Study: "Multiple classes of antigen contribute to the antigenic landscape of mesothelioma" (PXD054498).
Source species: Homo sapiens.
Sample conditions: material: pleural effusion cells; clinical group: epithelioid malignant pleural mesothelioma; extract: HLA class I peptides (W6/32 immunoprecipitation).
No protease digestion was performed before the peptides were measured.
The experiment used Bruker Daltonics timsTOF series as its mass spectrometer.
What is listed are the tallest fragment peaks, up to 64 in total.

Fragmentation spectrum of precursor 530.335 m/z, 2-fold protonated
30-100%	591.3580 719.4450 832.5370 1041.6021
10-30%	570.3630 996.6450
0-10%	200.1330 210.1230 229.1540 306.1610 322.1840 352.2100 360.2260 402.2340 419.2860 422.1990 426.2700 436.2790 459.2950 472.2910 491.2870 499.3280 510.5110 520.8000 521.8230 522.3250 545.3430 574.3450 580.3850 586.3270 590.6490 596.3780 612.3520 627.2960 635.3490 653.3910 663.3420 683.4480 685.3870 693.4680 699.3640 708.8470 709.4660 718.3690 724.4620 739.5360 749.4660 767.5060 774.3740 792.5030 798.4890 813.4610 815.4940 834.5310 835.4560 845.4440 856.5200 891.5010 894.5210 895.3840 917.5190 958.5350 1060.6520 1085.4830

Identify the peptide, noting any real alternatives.
QVIKGVLFR
Assignment confidence: 0.99
Not ruled out: none in contention

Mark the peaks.
m/z 322.1840: y2
m/z 591.3580: y5
m/z 719.4450: y6
m/z 360.2260: y6++
m/z 832.5370: y7
m/z 574.3450: y5-NH3
m/z 815.4940: y7-NH3
m/z 210.1230: b2-H2O
m/z 200.1330: a2
m/z 521.8230: prec-NH3++

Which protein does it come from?
Putative lipid scramblase CLPTM1 (CLPTM1, O96005), residues 54 to 62.

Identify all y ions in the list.
y2, y5, y6 and y7.